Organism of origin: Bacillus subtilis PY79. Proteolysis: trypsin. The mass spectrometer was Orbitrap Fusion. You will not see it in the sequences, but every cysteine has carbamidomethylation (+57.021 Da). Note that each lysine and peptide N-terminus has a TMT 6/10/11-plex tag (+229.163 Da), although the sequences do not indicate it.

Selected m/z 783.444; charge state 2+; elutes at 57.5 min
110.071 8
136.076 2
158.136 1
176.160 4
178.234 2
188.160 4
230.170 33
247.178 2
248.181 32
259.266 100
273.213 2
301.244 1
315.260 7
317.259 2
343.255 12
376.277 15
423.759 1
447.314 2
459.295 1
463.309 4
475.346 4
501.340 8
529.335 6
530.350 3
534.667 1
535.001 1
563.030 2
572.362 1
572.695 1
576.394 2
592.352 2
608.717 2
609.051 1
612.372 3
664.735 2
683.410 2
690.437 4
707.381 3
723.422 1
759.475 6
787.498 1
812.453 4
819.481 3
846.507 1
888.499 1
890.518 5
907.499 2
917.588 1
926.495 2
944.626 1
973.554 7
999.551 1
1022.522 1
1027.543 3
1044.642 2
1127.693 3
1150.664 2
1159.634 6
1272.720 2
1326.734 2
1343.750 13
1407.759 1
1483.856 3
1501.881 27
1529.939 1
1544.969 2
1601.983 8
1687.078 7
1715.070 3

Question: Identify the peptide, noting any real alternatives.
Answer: LWM(ox)AENTVK
Est. probability: 99%
Next best: -

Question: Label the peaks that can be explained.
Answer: 230.17 tag ion, 315.26 a(1), 343.26 b(1), 376.28 y(1), 475.35 y(2), 501.34 a(2), 529.34 b(2), 576.39 y(3), 612.37 b(3)-CH4SO, 683.41 b(4)-CH4SO, 690.44 y(4), 812.45 b(5)-CH4SO, 819.48 y(5), 890.52 y(6), 926.50 b(6)-CH4SO, 973.55 y(7)-CH4SO, 1027.54 b(7)-CH4SO, 1159.63 y(8)-CH4SO